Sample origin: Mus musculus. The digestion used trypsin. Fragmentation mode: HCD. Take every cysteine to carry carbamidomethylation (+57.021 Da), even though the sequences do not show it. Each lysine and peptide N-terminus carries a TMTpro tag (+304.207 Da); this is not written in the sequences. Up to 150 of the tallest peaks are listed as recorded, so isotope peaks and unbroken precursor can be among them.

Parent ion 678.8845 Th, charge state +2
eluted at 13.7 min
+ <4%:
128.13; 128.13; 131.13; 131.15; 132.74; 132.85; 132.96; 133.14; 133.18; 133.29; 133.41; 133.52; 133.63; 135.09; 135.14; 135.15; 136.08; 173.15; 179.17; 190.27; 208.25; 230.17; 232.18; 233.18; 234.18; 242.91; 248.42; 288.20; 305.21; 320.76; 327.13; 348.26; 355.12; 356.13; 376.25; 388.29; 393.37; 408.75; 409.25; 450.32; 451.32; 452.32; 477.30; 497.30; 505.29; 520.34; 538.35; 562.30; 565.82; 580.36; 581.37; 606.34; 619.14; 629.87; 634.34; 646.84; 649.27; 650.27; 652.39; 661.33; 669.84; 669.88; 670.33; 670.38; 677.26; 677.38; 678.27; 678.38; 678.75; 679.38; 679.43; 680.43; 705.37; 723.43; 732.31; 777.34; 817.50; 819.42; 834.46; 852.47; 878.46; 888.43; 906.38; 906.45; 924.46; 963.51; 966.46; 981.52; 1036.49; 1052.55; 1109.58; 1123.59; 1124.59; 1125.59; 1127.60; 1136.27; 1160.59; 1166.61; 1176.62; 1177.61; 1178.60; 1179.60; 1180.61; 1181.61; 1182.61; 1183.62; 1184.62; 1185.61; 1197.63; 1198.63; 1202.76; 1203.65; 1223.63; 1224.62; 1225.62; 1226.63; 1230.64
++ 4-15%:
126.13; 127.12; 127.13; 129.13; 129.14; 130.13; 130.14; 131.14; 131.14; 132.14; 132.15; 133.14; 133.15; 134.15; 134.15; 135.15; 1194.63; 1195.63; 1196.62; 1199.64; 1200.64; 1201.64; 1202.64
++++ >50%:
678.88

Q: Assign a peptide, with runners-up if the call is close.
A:
1. AEEANSK | firm

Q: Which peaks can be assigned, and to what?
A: reporter ion = 126.13, reporter ion = 127.12, reporter ion = 127.13, reporter ion = 128.13, reporter ion = 128.13, reporter ion = 129.13, reporter ion = 129.14, reporter ion = 130.13, reporter ion = 130.14, reporter ion = 131.13, reporter ion = 131.14, reporter ion = 131.14, reporter ion = 131.15, reporter ion = 132.14, reporter ion = 132.15, reporter ion = 133.14, reporter ion = 133.14, reporter ion = 133.15, reporter ion = 134.15, reporter ion = 134.15, reporter ion = 135.14, reporter ion = 135.15, reporter ion = 135.15, intact tag = 305.21, a1 = 348.26, b1 = 376.25, y1 = 451.32, y1 isotope = 452.32, a2 = 477.30, b2 = 505.29, y2-H2O = 520.34, y2 = 538.35, a3 = 606.34, b3 = 634.34, y3 = 652.39, prec-H2O^2+ = 669.88, a4 = 677.38, a4 isotope = 678.38, prec^2+ = 678.88, prec^2+ isotope = 679.38, b4 = 705.37, y4 = 723.43, b5 = 819.42, y5-H2O = 834.46, y5 = 852.47, a6 = 878.46, b6-H2O = 888.43, b6 = 906.45, y6-H2O = 963.51, y6 = 981.52

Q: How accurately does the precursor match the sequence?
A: Since the calculated m/z is 678.8844, the error works out to +0.2 ppm.